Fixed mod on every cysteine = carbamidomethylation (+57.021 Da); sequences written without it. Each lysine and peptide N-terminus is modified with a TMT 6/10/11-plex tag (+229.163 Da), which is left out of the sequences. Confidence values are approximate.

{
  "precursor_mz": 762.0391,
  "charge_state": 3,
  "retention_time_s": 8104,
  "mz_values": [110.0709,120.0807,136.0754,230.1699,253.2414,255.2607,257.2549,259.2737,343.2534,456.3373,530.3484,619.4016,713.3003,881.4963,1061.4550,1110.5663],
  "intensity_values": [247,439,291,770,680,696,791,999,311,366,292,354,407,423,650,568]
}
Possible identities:
* LIYFDNDIGGPHYQCSR - 90%
Mods: only the fixed ones
Elemental formula: C99[13C]4H151N26[15N]O30S
Theoretical neutral mass: 2283.0945 Da
Precursor mass error: +0.4 ppm
Matched intensity: 58%
Bonds covered: 7 of 16
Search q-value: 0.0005
Stretches of unproven order: F4-D5, N6-D7, G9-H12, Y13-R17
Ion assignments:
713.3003	y5
1061.4550	y9
343.2534	b1 +L
456.3373	b2 +I
619.4016	b3 +Y
881.4963	b5 +FD
1110.5663	b7 +ND
110.0709	immonium H
120.0807	immonium F
136.0754	immonium Y
230.1699	intact tag

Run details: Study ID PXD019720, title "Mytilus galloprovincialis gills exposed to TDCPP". The sample was taken from Mytilus galloprovincialis. The proteins had been digested by trypsin. Tandem mass spectra were obtained on LTQ Orbitrap Elite.